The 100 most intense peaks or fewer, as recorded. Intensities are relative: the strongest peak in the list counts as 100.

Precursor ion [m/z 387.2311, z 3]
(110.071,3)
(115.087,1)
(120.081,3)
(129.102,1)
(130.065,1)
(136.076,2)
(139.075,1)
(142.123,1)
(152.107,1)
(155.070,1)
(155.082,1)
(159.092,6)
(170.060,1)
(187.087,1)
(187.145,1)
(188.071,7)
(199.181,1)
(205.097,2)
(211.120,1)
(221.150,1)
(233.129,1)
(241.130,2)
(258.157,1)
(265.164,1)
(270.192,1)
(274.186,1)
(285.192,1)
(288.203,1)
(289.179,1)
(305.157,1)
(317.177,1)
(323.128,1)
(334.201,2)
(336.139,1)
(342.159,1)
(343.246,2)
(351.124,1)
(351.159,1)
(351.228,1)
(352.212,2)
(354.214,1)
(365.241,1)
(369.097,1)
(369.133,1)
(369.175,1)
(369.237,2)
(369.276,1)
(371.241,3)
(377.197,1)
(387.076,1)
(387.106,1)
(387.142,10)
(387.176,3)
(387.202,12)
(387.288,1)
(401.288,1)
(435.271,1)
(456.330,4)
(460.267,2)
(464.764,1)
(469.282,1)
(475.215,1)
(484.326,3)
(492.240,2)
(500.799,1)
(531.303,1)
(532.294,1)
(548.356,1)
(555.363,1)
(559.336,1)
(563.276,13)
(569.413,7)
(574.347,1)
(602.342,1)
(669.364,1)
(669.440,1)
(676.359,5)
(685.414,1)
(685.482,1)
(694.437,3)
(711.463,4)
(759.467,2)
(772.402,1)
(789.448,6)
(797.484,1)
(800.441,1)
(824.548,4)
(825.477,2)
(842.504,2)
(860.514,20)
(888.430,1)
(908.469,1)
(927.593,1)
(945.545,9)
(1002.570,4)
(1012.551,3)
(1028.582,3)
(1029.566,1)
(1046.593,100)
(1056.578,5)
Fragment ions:
y1 +W	205.097
y2 +M	336.139
y3 +R	492.240
y4 +A	563.276
y5 +L	676.359
y6 +L	789.448
y7 +R	945.545
y8 +T	1046.593
b3 +LTR	371.241
b4 +L	484.326
b7 +LAR	824.548
y1-H2O	187.087
y3-NH3	475.215
y7-NH3(2+)	464.764
y8-H2O	1028.582
y8-NH3	1029.566
b3-NH3	354.214
a2	187.145
a3	343.246
a4	456.330
internal-TR	258.157
internal-RL	270.192
immonium W	159.092
Candidate: LTRLLARMW (0.99)
Mods: none; Formula: C53H90N16O11S; Backbone bonds with an ion: 8 of 8; Protein match: Nucleolar transcription factor 1 (UBTF, P17480); Location: 437-445; Organism: Homo sapiens; Neutral mass: 1158.671 Da
Another precursor seems to contribute: PYVDHFLRL (3+), giving y2 288.203, y3 401.288, y4 548.356, y5 685.414, y6 800.441

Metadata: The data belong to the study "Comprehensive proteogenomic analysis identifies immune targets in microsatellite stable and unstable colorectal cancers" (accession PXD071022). This sample is of Homo sapiens origin. Sample conditions: material: primary tumor tissue (colon); clinical group: colorectal adenocarcinoma; extract: HLA class I peptides (W6/32 immunoprecipitation). The peptides were analyzed without enzymatic digestion. The mass spectrometer used for acquisition was Orbitrap Ascend.